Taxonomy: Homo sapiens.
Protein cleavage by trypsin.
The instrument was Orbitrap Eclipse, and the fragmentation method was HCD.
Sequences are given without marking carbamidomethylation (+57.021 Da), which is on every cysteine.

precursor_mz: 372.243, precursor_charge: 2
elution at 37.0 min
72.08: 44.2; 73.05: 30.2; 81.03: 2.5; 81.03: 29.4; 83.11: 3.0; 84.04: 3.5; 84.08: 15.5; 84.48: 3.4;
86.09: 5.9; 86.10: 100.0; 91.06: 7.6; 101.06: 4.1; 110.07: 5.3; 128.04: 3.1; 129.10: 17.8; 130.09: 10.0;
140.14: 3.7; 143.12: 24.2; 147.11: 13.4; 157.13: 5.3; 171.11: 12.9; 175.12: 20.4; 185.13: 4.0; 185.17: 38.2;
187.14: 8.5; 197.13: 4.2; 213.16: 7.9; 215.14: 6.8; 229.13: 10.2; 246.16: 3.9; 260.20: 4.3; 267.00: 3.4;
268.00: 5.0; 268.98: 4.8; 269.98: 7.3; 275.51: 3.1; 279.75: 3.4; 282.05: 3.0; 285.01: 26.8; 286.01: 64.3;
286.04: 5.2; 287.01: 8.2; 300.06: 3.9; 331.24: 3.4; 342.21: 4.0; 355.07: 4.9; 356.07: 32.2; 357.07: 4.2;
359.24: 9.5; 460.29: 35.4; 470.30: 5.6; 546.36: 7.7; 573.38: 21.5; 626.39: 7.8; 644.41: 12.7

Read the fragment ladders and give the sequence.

Converting the precursor at m/z 372.243 (2+) to neutral mass gives 742.471 Da.

Starting from water plus a proton (19.018), the y series reads from the C-terminus:
y1 175.12: +156.10 = R
y2 246.16: +71.04 = A
y3 359.24: +113.08 = L/I
y4 460.29: +101.05 = T
y5 573.38: +113.09 = L/I
y6 644.41: +71.03 = A
What is left from the last y ion to MH+: 99.07 = V

matched_peptide = VALTLAR; calculated_mass = 742.470 Da. Note that the steps do not separate L from I.

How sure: 0.99
Fragment assignments: 72.08 = imm V; 86.10 = imm L/I; 143.12 = a2; 157.13 = internal AL-CO; 171.11 = b2; 175.12 = y1; 185.13 = internal AL; 187.14 = internal LT-CO; 197.13 = internal LT-H2O; 215.14 = internal LT; 229.13 = y2-NH3; 246.16 = y2; 342.21 = y3-NH3; 359.24 = y3; 460.29 = y4; 573.38 = y5; 644.41 = y6